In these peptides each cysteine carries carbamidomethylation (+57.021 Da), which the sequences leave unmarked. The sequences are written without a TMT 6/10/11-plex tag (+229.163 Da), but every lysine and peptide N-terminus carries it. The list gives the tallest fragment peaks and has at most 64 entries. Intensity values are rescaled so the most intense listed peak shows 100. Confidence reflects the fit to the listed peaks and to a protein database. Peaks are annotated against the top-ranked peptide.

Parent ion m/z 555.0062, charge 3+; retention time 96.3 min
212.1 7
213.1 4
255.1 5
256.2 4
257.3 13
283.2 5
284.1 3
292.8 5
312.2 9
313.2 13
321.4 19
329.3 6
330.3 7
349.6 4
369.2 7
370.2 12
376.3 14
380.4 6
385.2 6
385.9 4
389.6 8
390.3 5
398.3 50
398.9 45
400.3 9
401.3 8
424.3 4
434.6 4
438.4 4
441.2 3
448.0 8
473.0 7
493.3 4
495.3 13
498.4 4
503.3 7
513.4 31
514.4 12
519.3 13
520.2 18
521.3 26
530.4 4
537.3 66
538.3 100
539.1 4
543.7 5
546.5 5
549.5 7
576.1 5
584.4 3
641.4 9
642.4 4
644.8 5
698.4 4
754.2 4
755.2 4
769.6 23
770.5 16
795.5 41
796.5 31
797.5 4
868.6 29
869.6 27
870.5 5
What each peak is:
376.3	y1
584.4	y3
698.4	y4
795.5	y5
398.3	y5++
400.3	b2
641.4	b4
321.4	b4++
769.6	b5
868.6	b6
257.3	y2++ or b3++
495.3	b3-H2O or y2-H2O
513.4	y2 or b3
642.4	b4 isotope
Proposed sequence: GLLQQVPNAHK (prob. 99%)
Modified residues: only the fixed ones
Chemical formula: C69[13C]8H129N19[15N]2O19
Calculated mass: 1661.9983 Da
Intensity explained: 31%
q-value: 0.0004
From protein: Kinesin-like protein KIF21A (Kif21a, Q9QXL2)
Precursor neutral mass: 1661.997 Da

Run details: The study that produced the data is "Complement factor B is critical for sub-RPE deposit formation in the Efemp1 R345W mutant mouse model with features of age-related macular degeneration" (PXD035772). Species of origin: Mus musculus. Peptides were produced with trypsin as the protease. These are CID spectra acquired on Orbitrap Fusion Lumos. The fragment scans are low resolution (about ±0.5 m/z).